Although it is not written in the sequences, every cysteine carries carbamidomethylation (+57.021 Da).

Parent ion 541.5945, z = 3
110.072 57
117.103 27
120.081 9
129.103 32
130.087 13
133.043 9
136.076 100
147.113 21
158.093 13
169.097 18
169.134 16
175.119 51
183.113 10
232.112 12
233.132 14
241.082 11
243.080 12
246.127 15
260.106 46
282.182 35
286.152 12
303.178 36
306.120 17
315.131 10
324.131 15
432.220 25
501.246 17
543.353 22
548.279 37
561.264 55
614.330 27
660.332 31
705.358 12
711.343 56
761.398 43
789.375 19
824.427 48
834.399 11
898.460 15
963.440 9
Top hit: KVQDAYEEVEEQR (99%)
Modified residues: none
Theoretical neutral mass: 1621.7584 Da
Bonds covered: 7 of 12
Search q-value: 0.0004
Measured neutral mass: 1621.762 Da
Order taken from the database: K1-Y6
Matched peaks:
mz,ion
175.119,y1
303.178,y2
432.220,y3
561.264,y4
660.332,y5
789.375,y6
705.358,b6
834.399,b7
963.440,b8
158.093,y1-NH3
286.152,y2-NH3
315.131,internal QDA
136.076,Y immonium

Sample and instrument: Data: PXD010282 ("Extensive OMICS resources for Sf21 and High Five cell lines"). The study's record names Spodoptera frugiperda and Trichoplusia ni. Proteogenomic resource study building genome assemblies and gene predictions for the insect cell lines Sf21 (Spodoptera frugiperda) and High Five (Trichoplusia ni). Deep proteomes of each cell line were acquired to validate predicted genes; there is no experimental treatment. The sample: strain: Sf21; material: cells; extract: tryptic peptides, high pH reversed-phase prefractionated; method: MaxQuant Andromeda peak list, HCD FTMS. Proteins were digested with trypsin. Fragments with a clear isotope pattern were recalculated as singly charged ions.